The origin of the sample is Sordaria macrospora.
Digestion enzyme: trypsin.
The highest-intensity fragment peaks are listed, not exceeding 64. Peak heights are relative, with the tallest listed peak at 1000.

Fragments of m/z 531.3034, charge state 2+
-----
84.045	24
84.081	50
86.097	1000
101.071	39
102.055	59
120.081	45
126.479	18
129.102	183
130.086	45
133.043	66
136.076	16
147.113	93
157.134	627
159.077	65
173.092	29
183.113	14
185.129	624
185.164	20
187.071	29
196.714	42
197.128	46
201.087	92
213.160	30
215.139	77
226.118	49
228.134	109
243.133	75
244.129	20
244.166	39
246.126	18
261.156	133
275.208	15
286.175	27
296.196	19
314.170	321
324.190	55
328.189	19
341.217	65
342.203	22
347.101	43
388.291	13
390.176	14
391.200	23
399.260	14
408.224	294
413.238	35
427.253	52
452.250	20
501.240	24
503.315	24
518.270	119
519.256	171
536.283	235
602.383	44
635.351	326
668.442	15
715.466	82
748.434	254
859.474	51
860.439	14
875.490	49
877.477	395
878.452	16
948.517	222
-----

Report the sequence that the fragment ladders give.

In neutral form, the 2+ precursor at m/z 531.3034 has a mass of 1060.592 Da.

y series read C-terminus first; origin at water plus a proton (19.018):
y1 147.113: +128.095 = K
y2 261.156: +114.043 = N
y3 408.224: +147.068 = F
y4 536.283: +128.059 = Q
y5 635.351: +99.068 = V
y6 748.434: +113.083 = L/I
y7 877.477: +129.043 = E
y8 948.517: +71.040 = A
How far from the last y ion to MH+? 113.08 = L/I

b series, N-terminal residue first, counted from a proton (1.007):
b2 185.129: +184.122 = possibly A + L/I (order not shown)
b3 314.170: +129.041 = E
b4 427.253: +113.083 = L/I

The peptide matched here is LAELVQFNK; its mass is calculated as 1060.592 Da. The mass differences alone cannot distinguish L from I.

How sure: 0.99
Fragment matches:
* 84.045 = immonium E-18
* 84.081 = immonium K-17
* 86.097 = immonium L/I
* 101.071 = immonium Q
* 102.055 = immonium E
* 120.081 = immonium F
* 129.102 = y1-18
* 130.086 = y1-17
* 147.113 = y1
* 157.134 = a2
* 173.092 = internal AE-28
* 185.129 = b2
* 185.164 = internal LV-28
* 201.087 = internal AE
* 213.160 = internal LV
* 215.139 = internal EL-28
* 228.134 = internal VQ
* 243.133 = internal EL
* 244.129 = y2-17
* 261.156 = y2
* 286.175 = a3
* 314.170 = b3
* 324.190 = internal ELV-18
* 341.217 = internal LVQ
* 342.203 = internal ELV
* 390.176 = internal QFN
* 391.200 = y3-17
* 399.260 = a4
* 408.224 = y3
* 413.238 = internal AELV
* 427.253 = b4
* 518.270 = y4-18
* 519.256 = y4-17
* 536.283 = y4
* 635.351 = y5
* 748.434 = y6
* 859.474 = y7-18
* 877.477 = y7
* 948.517 = y8